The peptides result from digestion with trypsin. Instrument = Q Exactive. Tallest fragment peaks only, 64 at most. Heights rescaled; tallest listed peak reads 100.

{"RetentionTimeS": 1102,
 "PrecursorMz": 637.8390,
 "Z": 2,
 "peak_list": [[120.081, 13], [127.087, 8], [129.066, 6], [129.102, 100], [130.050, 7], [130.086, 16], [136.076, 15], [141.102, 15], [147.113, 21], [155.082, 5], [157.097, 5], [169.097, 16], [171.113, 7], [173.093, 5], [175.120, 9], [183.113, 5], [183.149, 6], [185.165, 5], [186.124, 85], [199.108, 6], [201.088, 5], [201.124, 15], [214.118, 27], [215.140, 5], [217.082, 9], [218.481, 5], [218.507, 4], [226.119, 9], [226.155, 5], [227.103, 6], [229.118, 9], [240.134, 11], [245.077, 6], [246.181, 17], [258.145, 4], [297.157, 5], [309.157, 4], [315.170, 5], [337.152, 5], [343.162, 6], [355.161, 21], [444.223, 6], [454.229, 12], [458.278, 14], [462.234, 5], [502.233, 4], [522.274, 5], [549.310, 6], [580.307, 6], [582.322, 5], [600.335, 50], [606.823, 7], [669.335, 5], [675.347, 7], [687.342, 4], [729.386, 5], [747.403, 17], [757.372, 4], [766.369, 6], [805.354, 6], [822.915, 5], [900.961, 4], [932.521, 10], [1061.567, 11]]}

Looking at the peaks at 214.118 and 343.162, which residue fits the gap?
Gap of 129.044 observed, consistent with residue mass 129.043 for glutamate (E).

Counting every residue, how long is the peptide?
It contains 12 residues.

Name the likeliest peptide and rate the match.
1. NVEGKFPGAEVK (99%)

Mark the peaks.
ion	m/z
immonium F	120.081
int. PG-CO	127.087
int. GA	129.066
y1-H2O	129.102
y1-NH3	130.086
y1	147.113
int. PG	155.082
int. AE-CO	173.093
a2	186.124
int. AE	201.088
int. VE-CO	201.124
b2	214.118
int. PGA	226.119
int. VE	229.118
y2	246.181
a3	315.170
b3	343.162
int. PGAE	355.161
int. PGAEV	454.229
int. EGKF	462.234
y10-H2O++	522.274
y6-H2O	582.322
y6	600.335
b6	675.347
y7-H2O	729.386
y7	747.403
y9	932.521
y10	1061.567

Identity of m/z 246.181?
The m/z 246.181 peak is y2, meaning the last 2 residues (VK), charge 1+.

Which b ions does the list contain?
b2, b3 and b6.

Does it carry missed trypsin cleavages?
The enzyme failed to cut after K5, giving a count of 1.

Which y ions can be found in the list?
y1, y2, y6, y7, y9 and y10.